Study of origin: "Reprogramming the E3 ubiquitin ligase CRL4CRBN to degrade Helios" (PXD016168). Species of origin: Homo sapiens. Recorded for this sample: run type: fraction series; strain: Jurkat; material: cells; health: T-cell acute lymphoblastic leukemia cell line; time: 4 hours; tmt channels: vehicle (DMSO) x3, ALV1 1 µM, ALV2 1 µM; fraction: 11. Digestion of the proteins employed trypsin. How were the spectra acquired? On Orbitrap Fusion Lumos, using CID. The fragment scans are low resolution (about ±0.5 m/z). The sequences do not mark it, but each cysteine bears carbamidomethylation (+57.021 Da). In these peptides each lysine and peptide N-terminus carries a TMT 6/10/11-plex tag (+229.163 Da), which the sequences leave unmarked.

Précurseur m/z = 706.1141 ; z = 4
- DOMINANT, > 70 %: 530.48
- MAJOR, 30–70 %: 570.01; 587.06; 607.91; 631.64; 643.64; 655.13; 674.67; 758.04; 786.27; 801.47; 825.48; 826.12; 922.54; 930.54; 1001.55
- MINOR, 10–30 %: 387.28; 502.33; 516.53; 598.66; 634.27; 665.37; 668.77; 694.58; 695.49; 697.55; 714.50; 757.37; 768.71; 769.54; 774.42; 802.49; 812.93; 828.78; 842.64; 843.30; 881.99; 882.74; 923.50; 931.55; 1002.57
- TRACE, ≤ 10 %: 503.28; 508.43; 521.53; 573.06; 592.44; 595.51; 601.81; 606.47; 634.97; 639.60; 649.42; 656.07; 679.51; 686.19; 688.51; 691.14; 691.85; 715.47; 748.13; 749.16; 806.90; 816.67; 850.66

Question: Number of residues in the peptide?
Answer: Residues: 24.

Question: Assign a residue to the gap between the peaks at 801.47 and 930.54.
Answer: Peak-to-peak difference 129.07; matches glutamate (E), residue mass 129.04.

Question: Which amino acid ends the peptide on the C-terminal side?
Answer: The residue is arginine (R).

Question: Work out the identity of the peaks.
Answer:
530.48,b8 2+
674.67,b17 3+
607.91,b15 3+
587.06,b9 2+
655.13,y12 2+
786.27,b13 2+
643.64,b10 2+
1001.55,y9
631.64,b16 3+
922.54,b7
570.01,y10 2+
825.48,y15 2+
930.54,y8
801.47,y7
842.64,b14 2+
1002.57,y9 isotope
757.37,b12 2+
714.50,y6
931.55,y8 isotope
923.50,b7 isotope
802.49,y7 isotope
502.33,y4
387.28,y3
881.99,y16 2+
679.51,b4
715.47,y6 isotope
592.44,b3

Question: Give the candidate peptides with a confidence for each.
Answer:
  NFTSAGDHIIIDGLHAESPDDLVR (firm)

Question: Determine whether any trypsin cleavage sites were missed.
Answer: No, none.